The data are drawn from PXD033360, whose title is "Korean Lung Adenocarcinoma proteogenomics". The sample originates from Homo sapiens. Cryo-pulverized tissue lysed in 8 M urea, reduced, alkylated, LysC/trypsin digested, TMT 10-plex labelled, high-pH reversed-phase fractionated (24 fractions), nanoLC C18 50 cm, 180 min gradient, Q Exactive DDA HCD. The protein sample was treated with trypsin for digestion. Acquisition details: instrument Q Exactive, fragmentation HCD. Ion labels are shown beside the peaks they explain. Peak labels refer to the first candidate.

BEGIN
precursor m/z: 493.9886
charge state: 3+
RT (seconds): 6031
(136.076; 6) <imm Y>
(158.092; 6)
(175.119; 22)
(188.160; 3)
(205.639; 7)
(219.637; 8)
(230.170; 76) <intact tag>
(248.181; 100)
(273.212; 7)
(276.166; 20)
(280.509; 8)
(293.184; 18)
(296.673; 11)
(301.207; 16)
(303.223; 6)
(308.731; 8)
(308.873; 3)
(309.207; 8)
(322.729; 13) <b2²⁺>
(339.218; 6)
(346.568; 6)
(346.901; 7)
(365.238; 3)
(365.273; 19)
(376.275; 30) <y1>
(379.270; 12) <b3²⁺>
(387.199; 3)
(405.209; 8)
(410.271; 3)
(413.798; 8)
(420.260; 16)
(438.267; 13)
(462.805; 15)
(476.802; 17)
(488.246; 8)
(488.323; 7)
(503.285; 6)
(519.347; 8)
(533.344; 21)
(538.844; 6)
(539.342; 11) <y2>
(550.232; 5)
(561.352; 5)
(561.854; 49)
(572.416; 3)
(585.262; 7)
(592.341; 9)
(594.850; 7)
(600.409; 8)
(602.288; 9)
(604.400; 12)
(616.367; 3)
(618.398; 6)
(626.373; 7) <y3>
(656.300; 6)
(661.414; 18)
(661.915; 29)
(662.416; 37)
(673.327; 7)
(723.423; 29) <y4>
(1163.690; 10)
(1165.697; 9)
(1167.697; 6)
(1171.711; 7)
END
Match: (+229.16)-GK(+229.16)LPSYK(+229.16)
Confidence: probable, 90%
Other candidates: none found
Error: +0.7 ppm
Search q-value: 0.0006
Order not fixed by the main ion series: G1-K2